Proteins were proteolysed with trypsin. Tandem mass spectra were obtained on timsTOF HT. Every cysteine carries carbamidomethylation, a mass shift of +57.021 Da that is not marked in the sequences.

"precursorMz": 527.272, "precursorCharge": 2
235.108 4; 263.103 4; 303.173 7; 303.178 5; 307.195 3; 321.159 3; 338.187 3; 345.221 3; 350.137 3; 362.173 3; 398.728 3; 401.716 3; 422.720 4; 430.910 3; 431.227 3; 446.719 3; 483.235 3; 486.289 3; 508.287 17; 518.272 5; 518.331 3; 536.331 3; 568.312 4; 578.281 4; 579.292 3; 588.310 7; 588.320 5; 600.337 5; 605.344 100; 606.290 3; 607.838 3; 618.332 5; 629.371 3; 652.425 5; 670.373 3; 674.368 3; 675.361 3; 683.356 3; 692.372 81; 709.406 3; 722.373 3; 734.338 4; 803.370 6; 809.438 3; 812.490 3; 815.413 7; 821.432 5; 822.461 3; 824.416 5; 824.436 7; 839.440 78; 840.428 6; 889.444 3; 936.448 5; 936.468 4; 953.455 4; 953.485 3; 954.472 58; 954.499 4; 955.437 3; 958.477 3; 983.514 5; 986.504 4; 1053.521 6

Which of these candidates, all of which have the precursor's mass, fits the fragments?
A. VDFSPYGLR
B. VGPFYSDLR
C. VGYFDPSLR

(A)

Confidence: 0.99
Peak annotations:
345.221	y3
508.287	y4
605.344	y5
303.173	y5^2+
692.372	y6
839.440	y7
954.472	y8
362.173	b3
588.310	y5-NH3
674.368	y6-H2O
821.432	y7-H2O
936.448	y8-H2O
518.272	precursor-H2O^2+
235.108	internal-FS
263.103	internal-DF
350.137	internal-DFS
431.227	internal-PYGL